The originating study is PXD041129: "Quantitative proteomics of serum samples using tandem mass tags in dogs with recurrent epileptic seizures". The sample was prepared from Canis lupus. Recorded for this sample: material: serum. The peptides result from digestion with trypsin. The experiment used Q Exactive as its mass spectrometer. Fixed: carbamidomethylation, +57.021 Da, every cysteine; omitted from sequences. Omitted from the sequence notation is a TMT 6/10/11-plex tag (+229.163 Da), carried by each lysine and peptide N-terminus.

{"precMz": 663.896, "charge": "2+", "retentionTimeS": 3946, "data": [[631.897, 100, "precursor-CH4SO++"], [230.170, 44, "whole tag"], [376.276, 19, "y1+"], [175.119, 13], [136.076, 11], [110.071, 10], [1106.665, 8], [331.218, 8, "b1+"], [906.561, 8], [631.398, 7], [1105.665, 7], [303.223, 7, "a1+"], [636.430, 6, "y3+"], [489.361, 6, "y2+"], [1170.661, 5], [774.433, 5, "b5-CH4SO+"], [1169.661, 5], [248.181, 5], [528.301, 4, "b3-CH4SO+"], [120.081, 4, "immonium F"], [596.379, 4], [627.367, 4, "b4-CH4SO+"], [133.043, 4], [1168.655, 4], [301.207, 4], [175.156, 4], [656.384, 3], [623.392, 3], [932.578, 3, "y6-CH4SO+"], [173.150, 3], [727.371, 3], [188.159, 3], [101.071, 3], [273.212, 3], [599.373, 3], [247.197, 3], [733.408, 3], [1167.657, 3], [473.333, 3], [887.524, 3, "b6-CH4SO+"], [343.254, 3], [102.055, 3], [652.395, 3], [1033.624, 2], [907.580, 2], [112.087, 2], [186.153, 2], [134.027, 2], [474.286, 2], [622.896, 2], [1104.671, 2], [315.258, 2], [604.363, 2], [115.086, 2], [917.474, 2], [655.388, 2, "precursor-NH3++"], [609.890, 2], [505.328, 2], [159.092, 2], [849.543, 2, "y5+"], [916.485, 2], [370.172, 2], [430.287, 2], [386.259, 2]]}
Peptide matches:
1. TM(+15.99)NVFLK: 0.90
Modified residues: oxidation on M2
Theoretical neutral mass: 1325.7783 Da
Matched intensity: 54%
Protein match: Complement C3 (C3, A0A8C0NYP3)
Location: 840-846
Protein's organism: Canis lupus
Precursor neutral mass: 1325.777 Da